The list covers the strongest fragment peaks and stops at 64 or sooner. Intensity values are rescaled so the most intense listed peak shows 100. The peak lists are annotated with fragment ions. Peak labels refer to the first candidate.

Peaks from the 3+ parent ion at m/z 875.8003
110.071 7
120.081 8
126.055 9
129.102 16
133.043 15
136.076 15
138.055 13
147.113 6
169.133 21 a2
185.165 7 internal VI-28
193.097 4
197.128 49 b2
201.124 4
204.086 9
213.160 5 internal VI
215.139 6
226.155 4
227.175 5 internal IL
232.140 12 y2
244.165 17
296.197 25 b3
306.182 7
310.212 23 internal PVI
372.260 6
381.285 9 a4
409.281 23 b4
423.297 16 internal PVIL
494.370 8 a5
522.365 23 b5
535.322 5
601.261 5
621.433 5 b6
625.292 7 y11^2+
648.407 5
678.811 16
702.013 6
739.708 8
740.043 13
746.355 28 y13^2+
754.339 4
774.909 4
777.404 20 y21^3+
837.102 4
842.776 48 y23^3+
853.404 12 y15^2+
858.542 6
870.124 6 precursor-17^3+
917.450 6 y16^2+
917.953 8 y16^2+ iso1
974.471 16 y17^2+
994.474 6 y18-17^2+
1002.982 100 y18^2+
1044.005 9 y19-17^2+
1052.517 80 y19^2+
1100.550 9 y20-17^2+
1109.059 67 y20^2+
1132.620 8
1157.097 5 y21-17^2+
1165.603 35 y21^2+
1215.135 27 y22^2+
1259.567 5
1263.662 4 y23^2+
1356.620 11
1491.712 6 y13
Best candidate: VPVILVGNKVDLESEREVSSNEGR
Match confidence: very high, 99%
Modifications: none
Formula: C111H189N33O40
Precursor error: +0.8 ppm
Intensity explained: 75%
Cleavages seen: 12 of 23
Measured neutral mass: 2624.379 Da
Order not shown by the fragments: V10-D11, L12-E13, S14-E22, G23-R24

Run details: This one is from Bos taurus. Protease for the digest: trypsin. Peptides were fragmented with HCD and the spectra were recorded on Orbitrap Exploris 480.